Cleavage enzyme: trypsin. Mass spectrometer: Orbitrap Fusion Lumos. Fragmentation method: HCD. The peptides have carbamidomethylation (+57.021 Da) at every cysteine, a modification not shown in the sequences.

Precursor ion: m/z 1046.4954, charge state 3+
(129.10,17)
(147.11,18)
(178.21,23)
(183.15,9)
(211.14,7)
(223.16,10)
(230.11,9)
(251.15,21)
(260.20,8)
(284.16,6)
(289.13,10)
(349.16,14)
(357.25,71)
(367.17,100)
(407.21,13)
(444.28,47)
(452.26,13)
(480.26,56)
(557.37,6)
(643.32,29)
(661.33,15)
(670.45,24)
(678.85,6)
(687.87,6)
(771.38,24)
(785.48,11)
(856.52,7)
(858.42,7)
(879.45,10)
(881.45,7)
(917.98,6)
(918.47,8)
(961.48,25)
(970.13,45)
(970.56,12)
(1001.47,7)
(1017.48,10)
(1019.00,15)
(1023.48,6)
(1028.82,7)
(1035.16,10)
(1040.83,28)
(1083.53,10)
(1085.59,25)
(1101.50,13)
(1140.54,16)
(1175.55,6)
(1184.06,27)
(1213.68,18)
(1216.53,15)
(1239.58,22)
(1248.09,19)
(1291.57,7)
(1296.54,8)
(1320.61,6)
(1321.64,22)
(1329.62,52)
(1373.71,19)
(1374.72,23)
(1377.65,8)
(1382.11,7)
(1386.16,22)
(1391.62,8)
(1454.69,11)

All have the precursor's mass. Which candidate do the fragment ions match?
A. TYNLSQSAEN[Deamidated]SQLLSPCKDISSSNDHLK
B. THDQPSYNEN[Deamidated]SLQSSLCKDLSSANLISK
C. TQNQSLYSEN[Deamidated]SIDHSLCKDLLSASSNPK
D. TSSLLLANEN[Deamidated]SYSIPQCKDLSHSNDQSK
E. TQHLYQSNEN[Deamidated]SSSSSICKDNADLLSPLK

Which one? E, TQHLYQSNEN[Deamidated]SSSSSICKDNADLLSPLK.

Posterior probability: 99%
Peaks accounted for: {"129.10": "y1-H2O", "147.11": "y1", "183.15": "PL-CO internal", "211.14": "PL internal", "223.16": "HL-CO internal", "230.11": "b2", "251.15": "HL internal", "260.20": "y2", "289.13": "CK internal", "349.16": "b3-H2O", "357.25": "y3", "367.17": "b3", "444.28": "y4", "452.26": "a4", "480.26": "b4", "557.37": "y5", "643.32": "b5", "670.45": "y6", "678.85": "y12-NH3^2", "771.38": "b6", "785.48": "y7", "856.52": "y8", "858.42": "b7", "961.48": "y18^2", "970.13": "y26^3", "970.56": "y9", "1019.00": "y19^2", "1040.83": "parent-NH3^3", "1083.53": "y20^2", "1085.59": "y10", "1101.50": "b9", "1140.54": "y21^2", "1175.55": "y22-NH3^2", "1184.06": "y22^2", "1213.68": "y11", "1216.53": "b10", "1239.58": "y23-NH3^2", "1248.09": "y23^2", "1320.61": "y24-H2O^2", "1329.62": "y24^2", "1373.71": "y12", "1374.72": "y12+i", "1377.65": "y25-NH3^2", "1382.11": "b25-H2O^2", "1386.16": "y25^2", "1454.69": "y26^2"}